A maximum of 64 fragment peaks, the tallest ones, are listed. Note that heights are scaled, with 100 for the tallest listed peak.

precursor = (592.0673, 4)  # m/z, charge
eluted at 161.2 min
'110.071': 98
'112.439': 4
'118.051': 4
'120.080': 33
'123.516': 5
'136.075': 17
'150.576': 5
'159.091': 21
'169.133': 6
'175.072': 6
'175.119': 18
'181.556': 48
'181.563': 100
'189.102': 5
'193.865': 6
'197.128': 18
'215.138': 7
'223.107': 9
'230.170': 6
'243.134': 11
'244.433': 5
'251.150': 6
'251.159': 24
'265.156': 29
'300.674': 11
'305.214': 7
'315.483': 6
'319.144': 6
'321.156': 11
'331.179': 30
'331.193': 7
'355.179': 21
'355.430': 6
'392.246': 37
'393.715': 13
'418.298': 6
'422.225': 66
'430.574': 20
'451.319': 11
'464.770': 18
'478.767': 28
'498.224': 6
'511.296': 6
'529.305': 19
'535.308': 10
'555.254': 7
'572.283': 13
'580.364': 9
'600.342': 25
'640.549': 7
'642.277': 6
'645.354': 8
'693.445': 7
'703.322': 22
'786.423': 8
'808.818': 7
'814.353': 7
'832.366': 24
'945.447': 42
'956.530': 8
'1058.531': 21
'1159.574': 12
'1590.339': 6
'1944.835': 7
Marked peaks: 175.119: y1 | 572.283: y4 | 703.322: y5 | 832.366: y6 | 945.447: y7 | 1058.531: y8 | 1159.574: y9 | 392.246: b1 | 529.305: b2 | 265.156: b2^2 | 600.342: b3 | 300.674: b3^2 | 786.423: b4 | 393.715: b4^2 | 422.225: b5^2 | 956.530: b6 | 478.767: b6^2 | 535.308: b7^2 | 321.156: y2-17 | 555.254: y4-17 | 814.353: y6-18 | 511.296: b2-18 | 645.354: b9-18^2 | 197.128: TL-18 internal | 215.138: TL internal | 243.134: LE internal | 251.150: LH internal | 110.071: H immonium | 120.080: F immonium | 136.075: Y immonium | 159.091: W immonium | 305.214: whole tag
Best hit: (tmtpro)-SHAWGILHTLLEMFSYR
P(correct): 0.99
Alternative assignments: none in contention
Source protein: Mediator of RNA polymerase II transcription subunit 23 (MED23, Q9ULK4)
Observed mass: 2364.240 Da
Stretches of unproven order: F14-Y16

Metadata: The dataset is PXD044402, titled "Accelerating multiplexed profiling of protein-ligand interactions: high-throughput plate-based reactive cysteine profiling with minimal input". Sample origin: Homo sapiens. The study develops a plate-based, low-input, 18-plex TMT reactive cysteine profiling platform and uses it to screen electrophile libraries and covalent drugs for cysteine engagement in native human cell proteomes. Compound-treated lysates are labelled with a desthiobiotin iodoacetamide probe, multiplexed with TMT, enriched on streptavidin and analysed by LC-MS/MS. Proteolysis was carried out with trypsin. Acquisition: HCD on Orbitrap Eclipse.